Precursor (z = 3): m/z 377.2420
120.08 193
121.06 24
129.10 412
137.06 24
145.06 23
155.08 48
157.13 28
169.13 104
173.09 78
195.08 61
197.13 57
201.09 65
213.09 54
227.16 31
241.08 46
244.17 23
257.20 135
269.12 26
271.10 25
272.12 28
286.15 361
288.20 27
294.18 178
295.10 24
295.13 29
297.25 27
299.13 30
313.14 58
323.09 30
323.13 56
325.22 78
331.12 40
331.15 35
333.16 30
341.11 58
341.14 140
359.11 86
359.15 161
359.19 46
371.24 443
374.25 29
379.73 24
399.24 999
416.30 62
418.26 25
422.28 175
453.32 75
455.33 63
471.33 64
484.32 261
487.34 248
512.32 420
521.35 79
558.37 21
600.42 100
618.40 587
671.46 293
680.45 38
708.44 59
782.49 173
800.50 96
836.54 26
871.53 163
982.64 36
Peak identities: 294.18 is y(2) +KF, 422.28 is y(3) +K, 521.35 is y(4) +V, 618.40 is y(5) +P, 286.15 is b(2) +RE, 399.24 is b(3) +L, 512.32 is b(4) +L, 708.44 is b(6) +PV, 836.54 is b(7) +K, 269.12 is b(2)-NH3, 484.32 is a(4), 680.45 is a(6), 371.24 is precursor-H2O+++, 169.13 is int(PV-CO), 197.13 is int(PV), 257.20 is int(KK), 325.22 is int(PVK), 453.32 is int(PVKK), 120.08 is immonium F
Putative peptide: RELLPVKKF
Confidence: very high, 99%
Modified residues: none
Formula: C54H92N14O12
Intensity explained: 57%
Bonds covered: 6 of 8
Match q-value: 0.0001
Species: Homo sapiens
Neutral mass: 1128.704 Da
Residues the ladder does not order: R1-E2, K8-F9
Further peaks fit a co-eluting peptide: EEAEALAKRL, charge 3, m/z 377.21; its peaks: 288.20 is y(2), 416.30 is y(3), 487.34 is y(4), 671.46 is y(6), 800.50 is y(7), 871.53 is y(8)

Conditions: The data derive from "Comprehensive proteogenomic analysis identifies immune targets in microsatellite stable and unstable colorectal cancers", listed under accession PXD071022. Sample source (organism): Homo sapiens. Sample details: material: primary tumor tissue (sigmoid colon); clinical group: colon adenocarcinoma; extract: HLA class I peptides (W6/32 immunoprecipitation). No enzymatic digestion preceded the measurement of these peptides. The experiment used Orbitrap Ascend as its mass spectrometer.